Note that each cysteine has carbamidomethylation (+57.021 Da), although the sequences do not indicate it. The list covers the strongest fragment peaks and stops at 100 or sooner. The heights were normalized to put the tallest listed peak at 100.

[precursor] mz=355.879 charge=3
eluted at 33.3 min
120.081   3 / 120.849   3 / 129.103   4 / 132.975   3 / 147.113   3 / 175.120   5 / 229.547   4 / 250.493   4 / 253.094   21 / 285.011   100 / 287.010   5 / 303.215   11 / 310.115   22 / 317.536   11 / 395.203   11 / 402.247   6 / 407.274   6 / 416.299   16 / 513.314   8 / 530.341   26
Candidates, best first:
#1 DHGLINLRK | 99%
Chemical formula: C46H80N16O13; From protein: Transcriptional adapter 2-alpha (TADA2A, O75478); Organism: Homo sapiens; Order taken from the database: none
Peak annotations: y1-H2O = 129.103, y1 = 147.113, b2 = 253.094, y2 = 303.215, b3 = 310.115, y8^3 = 317.536, y7^2 = 407.274, y3 = 416.299, y4-NH3 = 513.314, y4 = 530.341

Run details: Organism(s): Homo sapiens. Cleaved with trypsin. Tandem mass spectra were obtained by HCD.